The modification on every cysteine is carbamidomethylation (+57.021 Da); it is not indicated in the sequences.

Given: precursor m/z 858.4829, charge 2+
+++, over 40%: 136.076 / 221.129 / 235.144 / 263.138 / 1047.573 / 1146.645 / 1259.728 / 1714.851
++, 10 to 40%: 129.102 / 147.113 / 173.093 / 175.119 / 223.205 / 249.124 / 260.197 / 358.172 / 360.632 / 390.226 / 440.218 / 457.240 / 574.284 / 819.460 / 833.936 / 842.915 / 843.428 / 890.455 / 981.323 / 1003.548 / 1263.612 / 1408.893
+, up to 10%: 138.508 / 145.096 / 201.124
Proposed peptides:
  TAANVLVDLPFSEIVK (0.90)
Molecular formula: C79H130N18O24; Calculated mass: 1714.9505 Da; Precursor error: +0.4 ppm; Explained intensity: 36%; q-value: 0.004; Protein match: Uncharacterized protein (NVIE_010650, A0A060HNZ6); Taxon: Nitrososphaera viennensis; Neutral mass: 1714.951 Da
Peak labels:
- 147.113: y1
- 819.460: y7
- 1047.573: y9
- 1146.645: y10
- 1259.728: y11
- 173.093: b2
- 358.172: b4
- 457.240: b5
- 129.102: y1-H2O
- 440.218: b5-NH3
- 145.096: a2
- 574.284: int PFSEI

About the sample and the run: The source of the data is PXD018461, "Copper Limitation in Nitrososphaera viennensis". Biological source: Nitrososphaera viennensis EN76. Conditions of this sample: strain: EN76; material: cells; treatment: copper limitation (TETA chelator); time: 13 days; extract: TRIzol protein extract. The sample was digested using trypsin. Acquisition instrument: Q Exactive Plus. Note that fragments of known charge are reported as if singly charged.